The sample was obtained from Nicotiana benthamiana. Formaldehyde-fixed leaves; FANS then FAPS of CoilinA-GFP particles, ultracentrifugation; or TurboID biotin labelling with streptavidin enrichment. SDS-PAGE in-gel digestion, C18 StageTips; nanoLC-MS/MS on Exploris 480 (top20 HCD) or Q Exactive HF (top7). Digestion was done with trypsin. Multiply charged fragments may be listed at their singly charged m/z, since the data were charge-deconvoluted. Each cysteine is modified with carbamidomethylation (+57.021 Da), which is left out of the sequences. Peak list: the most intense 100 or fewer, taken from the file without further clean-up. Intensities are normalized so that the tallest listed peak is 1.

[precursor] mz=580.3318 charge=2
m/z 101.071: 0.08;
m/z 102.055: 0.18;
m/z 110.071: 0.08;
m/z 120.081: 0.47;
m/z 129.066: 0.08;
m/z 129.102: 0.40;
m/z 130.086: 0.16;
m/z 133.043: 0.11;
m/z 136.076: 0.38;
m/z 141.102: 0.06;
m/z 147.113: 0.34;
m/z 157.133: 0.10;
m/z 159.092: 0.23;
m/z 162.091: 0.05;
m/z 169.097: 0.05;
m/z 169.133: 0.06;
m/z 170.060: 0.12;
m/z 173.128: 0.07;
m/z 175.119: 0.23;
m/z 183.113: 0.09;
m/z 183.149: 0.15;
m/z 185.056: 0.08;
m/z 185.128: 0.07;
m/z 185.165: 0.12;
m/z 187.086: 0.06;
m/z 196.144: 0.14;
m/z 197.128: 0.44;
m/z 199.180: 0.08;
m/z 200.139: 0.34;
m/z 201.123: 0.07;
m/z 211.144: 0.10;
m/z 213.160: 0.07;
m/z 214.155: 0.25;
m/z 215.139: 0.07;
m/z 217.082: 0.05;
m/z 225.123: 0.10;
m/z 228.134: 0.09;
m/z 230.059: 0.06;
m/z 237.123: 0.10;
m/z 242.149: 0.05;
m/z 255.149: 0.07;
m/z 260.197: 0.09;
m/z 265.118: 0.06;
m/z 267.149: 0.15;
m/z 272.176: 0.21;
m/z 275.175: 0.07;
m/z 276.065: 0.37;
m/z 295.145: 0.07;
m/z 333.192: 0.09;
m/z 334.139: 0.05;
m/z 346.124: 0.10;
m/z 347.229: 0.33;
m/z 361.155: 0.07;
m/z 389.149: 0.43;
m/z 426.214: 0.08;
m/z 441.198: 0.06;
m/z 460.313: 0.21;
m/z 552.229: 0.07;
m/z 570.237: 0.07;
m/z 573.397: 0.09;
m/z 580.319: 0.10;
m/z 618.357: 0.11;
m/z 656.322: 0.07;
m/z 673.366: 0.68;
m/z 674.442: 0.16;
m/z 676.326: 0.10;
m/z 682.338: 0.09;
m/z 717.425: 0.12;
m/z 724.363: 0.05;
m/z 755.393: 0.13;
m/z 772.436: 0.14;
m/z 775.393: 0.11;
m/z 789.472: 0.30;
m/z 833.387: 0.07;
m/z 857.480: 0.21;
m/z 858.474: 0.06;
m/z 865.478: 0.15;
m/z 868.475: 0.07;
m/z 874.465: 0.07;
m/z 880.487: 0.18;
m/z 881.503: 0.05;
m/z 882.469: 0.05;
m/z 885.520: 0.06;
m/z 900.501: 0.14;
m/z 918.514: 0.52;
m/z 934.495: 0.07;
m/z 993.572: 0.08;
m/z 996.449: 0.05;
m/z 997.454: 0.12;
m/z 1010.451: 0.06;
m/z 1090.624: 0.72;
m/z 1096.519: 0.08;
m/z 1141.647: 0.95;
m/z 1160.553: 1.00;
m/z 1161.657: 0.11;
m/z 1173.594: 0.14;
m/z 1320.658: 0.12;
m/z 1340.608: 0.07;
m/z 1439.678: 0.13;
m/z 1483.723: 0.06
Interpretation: QIEDTIISLK
Certainty: secure
Molecular formula: C51H90N12O18
Precursor mass error: -0.5 ppm
Share of listed intensity explained: 22%
Bond coverage: 8 of 9
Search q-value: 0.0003
Residues whose order the peaks leave open: Q1-I2
Fragment ions: a1 at 101.071, Imm-E at 102.055, y1-H2O at 129.102, y1-NH3 at 130.086, y1 at 147.113, a2 at 214.155, b2-NH3 at 225.123, b2 at 242.149, y2 at 260.197, y3 at 347.229, y4 at 460.313, b5-NH3 at 570.237, y5 at 573.397, y6 at 674.442, b6-H2O at 682.338, y7 at 789.472, y8-H2O at 900.501, y8 at 918.514